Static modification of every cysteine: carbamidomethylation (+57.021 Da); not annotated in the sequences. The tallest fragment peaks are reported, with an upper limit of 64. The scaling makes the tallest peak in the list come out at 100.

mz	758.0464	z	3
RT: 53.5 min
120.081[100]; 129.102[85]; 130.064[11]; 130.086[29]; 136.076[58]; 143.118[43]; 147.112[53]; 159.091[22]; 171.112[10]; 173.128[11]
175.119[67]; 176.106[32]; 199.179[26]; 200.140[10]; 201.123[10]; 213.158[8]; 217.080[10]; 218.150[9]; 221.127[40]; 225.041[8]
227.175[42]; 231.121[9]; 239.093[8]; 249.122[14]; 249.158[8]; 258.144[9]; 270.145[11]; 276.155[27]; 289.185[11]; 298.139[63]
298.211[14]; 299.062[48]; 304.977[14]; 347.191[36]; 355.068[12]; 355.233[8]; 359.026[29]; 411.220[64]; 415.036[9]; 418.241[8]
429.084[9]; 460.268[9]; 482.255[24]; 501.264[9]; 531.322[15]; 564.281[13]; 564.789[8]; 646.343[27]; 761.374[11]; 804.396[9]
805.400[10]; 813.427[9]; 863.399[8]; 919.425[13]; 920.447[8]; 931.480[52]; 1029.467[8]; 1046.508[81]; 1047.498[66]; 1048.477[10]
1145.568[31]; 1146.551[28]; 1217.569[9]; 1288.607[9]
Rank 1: FTGIKHEWQVN[Deamidated]GLDDIKDR - secure
Modifications: deamidation on N11 | Formula: C101H154N28O32 | Mass error: -4.8 ppm | Backbone bonds with an ion: 11 of 18 | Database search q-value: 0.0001 | Protein match: Cofilin-2 (Cfl2, P45591) | Residues: 128-146 | Protein's organism: Mus musculus | Order not shown by the fragments: F1-T2, G3-K5, H6-E7, W8-Q9, G12-L13, K17-D18
Annotated peaks: 120.081 is imm(F), 159.091 is imm(W), 175.119 is y1, 221.127 is a2, 249.122 is b2, 418.241 is y3, 531.322 is y4, 564.281 is b9++, 564.789 is y10-NH3++, 646.343 is y5, 761.374 is y6, 805.400 is b14-NH3++, 813.427 is b7, 863.399 is y14++, 919.425 is b16-NH3++, 931.480 is y8, 1029.467 is y9-NH3, 1046.508 is y9, 1145.568 is y10

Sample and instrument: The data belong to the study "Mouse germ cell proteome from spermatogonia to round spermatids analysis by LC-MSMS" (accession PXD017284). Sample organism: Mus musculus. Sample conditions: material: male germ cells; fraction: fraction 2. Protease: trypsin. Fragmentation was carried out by HCD, with Q Exactive HF as the instrument.